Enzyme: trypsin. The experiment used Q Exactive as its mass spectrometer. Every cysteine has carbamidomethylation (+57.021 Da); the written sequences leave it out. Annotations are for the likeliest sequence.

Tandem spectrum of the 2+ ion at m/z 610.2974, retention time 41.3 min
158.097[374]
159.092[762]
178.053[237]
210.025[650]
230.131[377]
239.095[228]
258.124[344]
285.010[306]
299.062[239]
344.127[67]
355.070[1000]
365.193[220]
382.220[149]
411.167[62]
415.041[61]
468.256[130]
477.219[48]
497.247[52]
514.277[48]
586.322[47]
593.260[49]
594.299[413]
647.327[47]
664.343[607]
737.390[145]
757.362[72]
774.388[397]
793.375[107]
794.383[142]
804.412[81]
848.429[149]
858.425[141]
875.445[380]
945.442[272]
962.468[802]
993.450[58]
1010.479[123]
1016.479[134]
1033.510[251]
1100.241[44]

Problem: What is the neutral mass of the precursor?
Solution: Evaluating 2 × (m/z − 1.00728) gives 1218.580 Da.

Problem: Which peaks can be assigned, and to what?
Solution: 962.468 is y8, 159.092 is imm W, 594.299 is y5-NH3, 774.388 is y6, 875.445 is y7, 230.131 is a2, 258.124 is b2, 945.442 is y8-NH3, 1033.510 is y9, 382.220 is int PQR, 858.425 is y7-NH3, 1016.479 is y9-NH3, 757.362 is y6-NH3, 497.247 is y4-NH3, 514.277 is y4

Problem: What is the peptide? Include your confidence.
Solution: WASTYPQRPN (very strong)